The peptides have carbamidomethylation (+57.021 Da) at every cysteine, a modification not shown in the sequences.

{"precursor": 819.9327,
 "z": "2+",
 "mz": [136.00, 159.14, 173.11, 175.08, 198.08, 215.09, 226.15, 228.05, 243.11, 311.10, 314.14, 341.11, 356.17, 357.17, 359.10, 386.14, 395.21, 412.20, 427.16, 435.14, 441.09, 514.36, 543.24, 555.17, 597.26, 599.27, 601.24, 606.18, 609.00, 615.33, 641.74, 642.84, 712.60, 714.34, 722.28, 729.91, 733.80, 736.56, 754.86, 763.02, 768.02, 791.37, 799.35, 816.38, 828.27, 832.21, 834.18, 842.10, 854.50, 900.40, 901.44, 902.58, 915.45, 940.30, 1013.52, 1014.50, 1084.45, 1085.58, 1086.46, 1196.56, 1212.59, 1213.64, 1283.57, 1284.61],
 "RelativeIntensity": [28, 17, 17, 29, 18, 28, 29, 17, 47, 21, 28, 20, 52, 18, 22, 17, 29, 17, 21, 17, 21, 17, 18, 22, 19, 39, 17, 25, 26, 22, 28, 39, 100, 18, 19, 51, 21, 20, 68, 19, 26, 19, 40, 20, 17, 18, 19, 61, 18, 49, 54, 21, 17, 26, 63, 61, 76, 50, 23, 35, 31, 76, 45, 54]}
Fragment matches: 136.00 -> immonium Y; 175.08 -> y1; 215.09 -> y2-NH3; 228.05 -> b2; 356.17 -> b3; 357.17 -> b3+i; 395.21 -> y3; 427.16 -> b4; 555.17 -> b5; 599.27 -> y5; 642.84 -> y12^2; 722.28 -> b7-NH3; 799.35 -> y7; 900.40 -> y8; 1013.52 -> y9; 1084.45 -> y10; 1085.58 -> y10+i; 1212.59 -> y11; 1283.57 -> y12
Candidates:
- INQAQALTSLGFYGR 99%
Chemical formula: C73H115N21O22
Monoisotopic mass: 1637.8526 Da
Precursor error: -1.0 ppm
Matched intensity: 34%
Cleavages seen: 10 of 14
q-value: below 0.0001
Protein match: Tetratricopeptide region (Tery_3488, Q10YU6)
Protein positions: 76-90
Taxon: Trichodesmium erythraeum
Neutral mass: 1637.851 Da
Order not shown by the fragments: I1-N2, S9-L10, G11-F12, Y13-G14

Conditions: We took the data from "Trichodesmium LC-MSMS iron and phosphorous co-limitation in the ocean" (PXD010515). The specimen is from Trichodesmium erythraeum IMS101. The peptides come from proteins digested with trypsin. The mass spectrometer was Orbitrap Fusion. MS2 resolution: low (0.5 m/z tolerance).